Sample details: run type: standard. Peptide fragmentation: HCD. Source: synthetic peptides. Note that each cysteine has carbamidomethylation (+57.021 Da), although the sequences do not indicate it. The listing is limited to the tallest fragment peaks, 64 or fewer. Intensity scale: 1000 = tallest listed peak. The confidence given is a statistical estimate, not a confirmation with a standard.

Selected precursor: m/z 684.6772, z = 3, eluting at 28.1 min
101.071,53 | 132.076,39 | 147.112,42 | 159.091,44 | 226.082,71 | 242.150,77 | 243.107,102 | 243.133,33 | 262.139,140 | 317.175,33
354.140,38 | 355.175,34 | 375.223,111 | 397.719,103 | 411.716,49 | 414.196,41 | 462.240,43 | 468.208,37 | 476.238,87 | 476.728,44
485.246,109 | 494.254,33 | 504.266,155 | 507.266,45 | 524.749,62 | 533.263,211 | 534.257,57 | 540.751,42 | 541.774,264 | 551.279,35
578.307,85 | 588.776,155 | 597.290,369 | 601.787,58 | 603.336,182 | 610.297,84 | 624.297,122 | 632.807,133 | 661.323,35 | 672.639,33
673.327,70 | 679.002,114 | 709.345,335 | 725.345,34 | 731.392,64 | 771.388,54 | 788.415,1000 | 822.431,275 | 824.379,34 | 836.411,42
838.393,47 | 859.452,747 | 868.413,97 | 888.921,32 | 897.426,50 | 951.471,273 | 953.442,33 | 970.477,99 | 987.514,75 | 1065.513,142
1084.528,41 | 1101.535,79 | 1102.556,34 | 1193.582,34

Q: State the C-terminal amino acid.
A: It is lysine (K).

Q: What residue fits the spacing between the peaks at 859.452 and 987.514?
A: The separation is 128.062, consistent with glutamine (Q) at residue mass 128.059.

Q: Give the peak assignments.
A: y1+ 147.112, y2+ 262.139, y3+ 375.223, y4+ 504.266, y5+ 603.336, y6+ 731.392, y7+ 788.415, y8+ 859.452, y9+ 987.514, y9++ 494.254, y10++ 551.279, b2+ 242.150, b4+ 507.266, b5+ 578.307, b6+ 709.345, b6++ 355.175, b7+ 822.431, b7++ 411.716, b8+ 951.471, b8++ 476.238, b9+ 1065.513, b9++ 533.263, b10+ 1193.582, b10++ 597.290, b11++ 632.807, b12++ 661.323, b13++ 725.345, y7-NH3+ 771.388, y9-NH3+ 970.477, y10-NH3+ 1084.528, y16-NH3++ 897.426, b9-NH3++ 524.749, b10-NH3++ 588.776, b11-NH3++ 624.297, p-NH3+++ 679.002, int NQ 243.107, int IE 243.133, int GQVE 414.196, imm. Q 101.071

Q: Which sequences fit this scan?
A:
  LQQHAMIENQAGQVEIDK [very strong, 99%]

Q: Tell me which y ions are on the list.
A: y1, y2, y3, y4, y5, y6, y7, y8, y9 and y10.

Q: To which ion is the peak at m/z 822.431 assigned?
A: The peak at m/z 822.431 belongs to b7+, i.e. the first 7 residues (LQQHAMI), charge 1+.

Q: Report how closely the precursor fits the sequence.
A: The error is -0.4 ppm, given a calculated m/z of 684.6775.